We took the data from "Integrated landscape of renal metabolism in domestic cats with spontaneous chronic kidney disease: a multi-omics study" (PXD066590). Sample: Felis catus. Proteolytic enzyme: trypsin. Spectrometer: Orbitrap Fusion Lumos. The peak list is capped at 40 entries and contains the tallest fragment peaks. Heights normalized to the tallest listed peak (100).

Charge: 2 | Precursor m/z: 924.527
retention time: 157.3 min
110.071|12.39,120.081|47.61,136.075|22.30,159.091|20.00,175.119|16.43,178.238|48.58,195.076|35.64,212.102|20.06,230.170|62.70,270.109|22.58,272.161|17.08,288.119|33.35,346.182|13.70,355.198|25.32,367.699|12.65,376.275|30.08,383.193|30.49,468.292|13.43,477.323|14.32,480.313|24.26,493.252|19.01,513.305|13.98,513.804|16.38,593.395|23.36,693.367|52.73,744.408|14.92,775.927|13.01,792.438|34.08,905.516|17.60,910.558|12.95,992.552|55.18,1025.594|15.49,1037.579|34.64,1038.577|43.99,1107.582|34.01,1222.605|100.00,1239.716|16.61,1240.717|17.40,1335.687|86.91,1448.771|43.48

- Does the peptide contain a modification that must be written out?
  Yes, the peptide bears a TMT 6/10/11-plex tag on the N-terminus.

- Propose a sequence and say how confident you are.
  (+229.16)-GLLLDDSLVSLFGNR
Estimated confidence: secure

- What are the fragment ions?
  [(1222.605, "y(11)"), (1335.687, "y(12)"), (230.170, "cleaved tag"), (992.552, "y(9)"), (693.367, "y(6)"), (120.081, "imm(F)"), (1448.771, "y(13)"), (792.438, "y(7)"), (1107.582, "y(10)"), (493.252, "y(4)"), (905.516, "y(8)"), (175.119, "y(1)"), (346.182, "y(3)")]

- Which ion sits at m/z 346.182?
  The peak at m/z 346.182 belongs to y(3), i.e. the last 3 residues (GNR), charge 1+.

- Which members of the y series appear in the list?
  y1, y3, y4, y6, y7, y8, y9, y10, y11, y12 and y13.

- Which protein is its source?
  Peroxiredoxin-5 (A0ABI7YRC6), residues 108 to 122.

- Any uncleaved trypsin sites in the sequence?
  No site was missed.